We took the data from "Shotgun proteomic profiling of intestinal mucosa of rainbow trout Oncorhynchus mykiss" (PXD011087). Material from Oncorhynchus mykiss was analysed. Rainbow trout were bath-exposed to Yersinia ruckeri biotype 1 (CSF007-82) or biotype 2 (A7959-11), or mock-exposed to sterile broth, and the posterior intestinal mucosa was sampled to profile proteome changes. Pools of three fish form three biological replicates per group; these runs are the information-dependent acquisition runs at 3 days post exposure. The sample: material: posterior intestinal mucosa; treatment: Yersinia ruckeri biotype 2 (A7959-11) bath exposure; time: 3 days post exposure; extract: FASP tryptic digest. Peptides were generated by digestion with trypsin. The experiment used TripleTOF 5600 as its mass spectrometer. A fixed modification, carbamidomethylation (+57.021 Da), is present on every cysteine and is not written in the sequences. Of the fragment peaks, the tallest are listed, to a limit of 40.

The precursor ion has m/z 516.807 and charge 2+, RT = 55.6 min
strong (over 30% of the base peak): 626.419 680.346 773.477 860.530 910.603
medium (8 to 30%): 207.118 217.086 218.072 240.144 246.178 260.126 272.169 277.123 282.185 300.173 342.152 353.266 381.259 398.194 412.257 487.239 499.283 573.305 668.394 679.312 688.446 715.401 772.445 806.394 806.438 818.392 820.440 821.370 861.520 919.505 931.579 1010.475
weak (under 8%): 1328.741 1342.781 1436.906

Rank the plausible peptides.
TASFPALVVK
Assignment confidence: very strong
Runners-up: none found

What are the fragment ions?
mz,ion
246.178,y2
260.126,b3
626.419,y6
773.477,y7
860.530,y8
931.579,y9

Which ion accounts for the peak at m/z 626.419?
The peak at m/z 626.419 is the ion y6, which here means the last 6 residues (PALVVK), charge 1+.